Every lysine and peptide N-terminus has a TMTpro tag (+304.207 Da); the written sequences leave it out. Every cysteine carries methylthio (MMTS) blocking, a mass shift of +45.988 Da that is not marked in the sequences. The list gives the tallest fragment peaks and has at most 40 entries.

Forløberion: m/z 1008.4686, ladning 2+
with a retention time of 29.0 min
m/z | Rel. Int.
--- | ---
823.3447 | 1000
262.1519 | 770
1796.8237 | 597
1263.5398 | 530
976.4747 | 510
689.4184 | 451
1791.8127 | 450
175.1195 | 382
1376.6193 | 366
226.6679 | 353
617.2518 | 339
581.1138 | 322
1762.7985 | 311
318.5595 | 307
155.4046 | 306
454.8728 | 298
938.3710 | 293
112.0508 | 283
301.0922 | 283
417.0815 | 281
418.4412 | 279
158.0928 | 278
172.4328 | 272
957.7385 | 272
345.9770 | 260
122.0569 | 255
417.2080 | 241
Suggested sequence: M(ox)STLPVEDEESSESR
Reliability: strong, 90%
Could also be: none found
Molecular formula: C75[13C]7H135N19[15N]2O35S | Theoretical neutral mass: 2014.9326 Da | Bonds covered: 6 of 14 | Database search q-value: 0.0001 | From protein: General transcription factor II-I (GTF2I, P78347) | Protein positions: 6-20 | Organism: Homo sapiens | Termini: one end was not made by the enzyme
Ion assignments: 175.1195 is y1; 262.1519 is y2; 823.3447 is y7; 938.3710 is y8; 1263.5398 is y11; 1376.6193 is y12; 158.0928 is y1-17; 689.4184 is b4-64; 976.4747 is parent-64^2+

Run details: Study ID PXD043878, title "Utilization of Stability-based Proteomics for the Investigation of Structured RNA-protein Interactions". The sample originates from Homo sapiens. Experimental condition: strain: LNCaP; material: nuclear lysate. The digest was prepared with trypsin. For these measurements the instrument was Orbitrap Exploris 480 and fragmentation was done by HCD.